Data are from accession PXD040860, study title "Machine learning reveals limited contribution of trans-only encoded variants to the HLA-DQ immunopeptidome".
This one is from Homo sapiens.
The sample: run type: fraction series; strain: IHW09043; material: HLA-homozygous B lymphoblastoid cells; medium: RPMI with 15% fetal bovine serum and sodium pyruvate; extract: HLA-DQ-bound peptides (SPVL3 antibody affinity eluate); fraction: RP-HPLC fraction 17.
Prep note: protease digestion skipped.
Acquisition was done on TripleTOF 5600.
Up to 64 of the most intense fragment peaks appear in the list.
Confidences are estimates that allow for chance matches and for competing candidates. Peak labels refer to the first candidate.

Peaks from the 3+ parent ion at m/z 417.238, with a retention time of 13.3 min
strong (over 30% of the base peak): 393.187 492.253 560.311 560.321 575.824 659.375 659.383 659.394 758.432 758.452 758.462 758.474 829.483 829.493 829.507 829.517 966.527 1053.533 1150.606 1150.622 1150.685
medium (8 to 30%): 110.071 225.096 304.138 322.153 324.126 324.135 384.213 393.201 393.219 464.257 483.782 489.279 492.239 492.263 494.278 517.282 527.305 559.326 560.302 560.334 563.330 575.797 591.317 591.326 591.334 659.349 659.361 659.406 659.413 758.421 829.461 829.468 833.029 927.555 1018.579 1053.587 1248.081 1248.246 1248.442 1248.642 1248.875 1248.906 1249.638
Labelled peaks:
489.279,y5
560.311,y6
659.383,y7
758.452,y8
829.493,y9
966.527,y10
483.782,y10++
1053.587,y11
527.305,y11++
1150.622,y12
575.824,y12++
384.213,y12+++
492.253,b5
591.326,b6
1018.579,b10
559.326,b11++
464.257,a5
563.330,a6
304.138,PSH-H2O internal
322.153,PSH internal
393.187,PSHA internal
110.071,H immonium
First choice: VPSHAVVARTVGG
How sure: 99%
Theoretical neutral mass: 1248.6939 Da; Bond coverage: 10 of 12; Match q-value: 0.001; Protein's organism: Bos taurus; Measured neutral mass: 1248.692 Da